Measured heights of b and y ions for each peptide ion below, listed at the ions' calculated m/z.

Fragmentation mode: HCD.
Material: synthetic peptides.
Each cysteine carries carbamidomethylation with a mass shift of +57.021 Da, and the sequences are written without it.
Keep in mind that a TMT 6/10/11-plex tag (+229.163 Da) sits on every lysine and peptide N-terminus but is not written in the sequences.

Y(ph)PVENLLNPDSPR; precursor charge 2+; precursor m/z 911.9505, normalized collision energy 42
175.119 : 0.34 = y1+
272.172 : 0.25 = y2+
359.204 : 1.00 = y3+
473.200 : 0.72 = b1+
570.253 : 0.07 = b2+
571.283 : 0.22 = y5+
669.321 : 0.15 = b3+
685.326 : 0.07 = y6+
798.364 : 0.11 = b4+
911.495 : 0.04 = y8+
912.407 : 0.21 = b5+
1138.575 : 0.02 = b7+
1154.580 : 0.05 = y10+
1252.618 : 0.03 = b8+
1253.648 : 0.03 = y11+
1350.701 : 0.15 = y12+

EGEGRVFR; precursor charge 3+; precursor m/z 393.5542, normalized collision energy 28
175.119 : 0.23 = y1+
211.132 : 0.02 = y3++
289.182 : 0.01 = y4++
317.693 : 1.00 = y5++
322.187 : 0.20 = y2+
359.213 : 0.10 = b1+
379.703 : 0.21 = b5++
382.214 : 0.01 = y6++
410.725 : 0.21 = y7++
416.234 : 0.24 = b2+
421.256 : 0.25 = y3+
429.238 : 0.06 = b6++
502.772 : 0.12 = b7++
545.277 : 0.39 = b3+
602.298 : 0.07 = b4+
820.442 : 0.01 = y7+

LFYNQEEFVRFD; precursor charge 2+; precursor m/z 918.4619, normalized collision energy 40
281.113 : 0.11 = y2+
343.254 : 1.00 = b1+
437.214 : 0.16 = y3+
490.323 : 0.70 = b2+
536.283 : 0.12 = y4+
653.386 : 0.42 = b3+
683.351 : 0.25 = y5+
767.429 : 0.36 = b4+
812.394 : 0.21 = y6+
895.488 : 0.20 = b5+
941.436 : 0.06 = y7+
1024.530 : 0.19 = b6+
1153.573 : 0.26 = b7+
1183.538 : 0.11 = y9+
1346.601 : 0.07 = y10+
1493.670 : 0.10 = y11+

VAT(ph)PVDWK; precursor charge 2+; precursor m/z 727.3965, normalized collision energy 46
329.239 : 1.00 = b1+
376.276 : 0.55 = y1+
400.276 : 0.57 = b2+
562.355 : 0.85 = y2+
581.290 : 0.01 = b3+
677.382 : 0.17 = y3+
776.450 : 0.04 = y4+
873.503 : 0.16 = y5+

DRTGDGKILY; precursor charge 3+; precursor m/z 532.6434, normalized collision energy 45
182.081 : 0.21 = y1+
251.153 : 0.19 = b2++
295.165 : 0.11 = y2+
301.677 : 0.02 = b3++
330.187 : 0.05 = b4++
345.197 : 0.34 = b1+
387.701 : 1.00 = b5++
416.212 : 0.13 = b6++
501.298 : 0.04 = b2+
594.841 : 0.10 = b7++
626.367 : 0.02 = y9++
651.383 : 0.02 = b8++
659.367 : 0.03 = b4+
774.394 : 0.22 = b5+
822.529 : 0.09 = y5+
831.416 : 0.32 = b6+
1095.625 : 0.03 = y8+